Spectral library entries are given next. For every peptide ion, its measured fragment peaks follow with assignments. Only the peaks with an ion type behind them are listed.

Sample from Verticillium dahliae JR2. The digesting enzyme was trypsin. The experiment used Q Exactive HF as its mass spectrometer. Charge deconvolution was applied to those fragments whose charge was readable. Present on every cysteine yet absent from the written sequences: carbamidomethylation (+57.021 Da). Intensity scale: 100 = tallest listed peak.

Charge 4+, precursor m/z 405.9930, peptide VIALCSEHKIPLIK
129.1025   34 y1-H2O; 130.0867   26 y1-NH3; 133.0434   13 imm. C(cam); 147.1130   46 y1; 157.1337   100 internal IA-CO; 183.1496   16 internal IP-CO; 185.1287   28 internal IA; 185.1652   98 a2;
187.1444   7 y3²⁺; 211.1449   30 internal IP; 213.1599   18 b2; 235.6696   4 y4²⁺; 242.1844   6 y2-H2O; 260.1972   37 y2; 266.1618   10 internal HK; 274.1223   2 internal LC;
284.1983   7 b3; 324.2285   14 internal IPL; 359.1010   3 internal CSE-H2O; 373.2814   7 y3; 377.1149   3 internal CSE; 381.2255   4 y13⁴⁺; 470.3349   61 y4; 480.3043   2 y8-H2O²⁺;
482.2371   3 internal SEHK; 514.1692   4 internal CSEH; 583.4176   9 y5; 669.3895   15 y11²⁺; 711.5128   8 y6; 848.5696   27 y7; 1064.6434   18 y9; 1206.6594   11 y10-H2O;
1224.6777   72 y10; 1408.7894   16 y12
Assignment confidence: very strong